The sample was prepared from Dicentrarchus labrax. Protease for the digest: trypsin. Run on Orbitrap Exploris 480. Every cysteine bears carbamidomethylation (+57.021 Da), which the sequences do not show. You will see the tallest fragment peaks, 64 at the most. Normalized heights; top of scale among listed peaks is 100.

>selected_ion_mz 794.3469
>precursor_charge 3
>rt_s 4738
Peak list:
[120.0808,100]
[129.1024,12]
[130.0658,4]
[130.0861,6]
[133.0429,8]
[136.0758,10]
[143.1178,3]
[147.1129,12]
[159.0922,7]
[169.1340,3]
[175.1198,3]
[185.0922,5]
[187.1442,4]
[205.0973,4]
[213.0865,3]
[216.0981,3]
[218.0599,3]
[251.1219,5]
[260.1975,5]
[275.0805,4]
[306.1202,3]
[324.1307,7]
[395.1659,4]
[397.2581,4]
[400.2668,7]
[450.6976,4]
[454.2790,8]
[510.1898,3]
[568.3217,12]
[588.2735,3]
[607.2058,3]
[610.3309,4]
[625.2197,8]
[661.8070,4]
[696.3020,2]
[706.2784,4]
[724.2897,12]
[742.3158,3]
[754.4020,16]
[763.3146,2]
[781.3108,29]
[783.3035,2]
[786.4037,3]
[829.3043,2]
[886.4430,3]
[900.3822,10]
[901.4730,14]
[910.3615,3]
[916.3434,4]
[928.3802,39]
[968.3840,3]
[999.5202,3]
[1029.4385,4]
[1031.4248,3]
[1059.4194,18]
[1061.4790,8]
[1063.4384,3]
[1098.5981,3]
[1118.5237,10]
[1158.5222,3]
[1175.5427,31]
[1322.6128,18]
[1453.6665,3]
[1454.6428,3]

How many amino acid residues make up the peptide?
Its length is 21 residues.

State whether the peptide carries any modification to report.
No, none to report.

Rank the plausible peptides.
ADHADDVGFMFGGCFWNGHIK (secure)

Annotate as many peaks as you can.
m/z 120.0808: F immonium
m/z 928.3802: b(9)
m/z 1175.5427: y(10)
m/z 781.3108: b(8)
m/z 1059.4194: b(10)
m/z 1322.6128: y(11)
m/z 754.4020: y(6)
m/z 901.4730: y(7)
m/z 147.1129: y(1)
m/z 129.1024: y(1)-H2O
m/z 568.3217: y(5)
m/z 724.2897: b(7)
m/z 1118.5237: y(9)
m/z 900.3822: a(9)
m/z 625.2197: b(6)
m/z 133.0429: C(cam) immonium
m/z 454.2790: y(4)
m/z 324.1307: b(3)
m/z 159.0922: W immonium
m/z 130.0861: y(1)-NH3
m/z 260.1975: y(2)
m/z 1029.4385: y(18)^2+
m/z 706.2784: b(7)-H2O
m/z 205.0973: internal GF
m/z 395.1659: b(4)
m/z 661.8070: y(11)^2+
m/z 397.2581: y(3)
m/z 275.0805: internal GGC
m/z 607.2058: b(6)-H2O
m/z 588.2735: y(10)^2+
m/z 1453.6665: y(12)
m/z 306.1202: b(3)-H2O
m/z 1158.5222: y(10)-NH3
m/z 1031.4248: a(10)
m/z 910.3615: b(9)-H2O
m/z 510.1898: b(5)
m/z 218.0599: internal GC

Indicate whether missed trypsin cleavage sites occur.
No missed sites.

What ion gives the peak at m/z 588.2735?
The peak at m/z 588.2735 is the ion y(10)^2+, which here means the last 10 residues (GGCFWNGHIK), charge 2+.

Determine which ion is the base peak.
The m/z 120.0808 peak is F immonium, meaning the immonium ion of phenylalanine.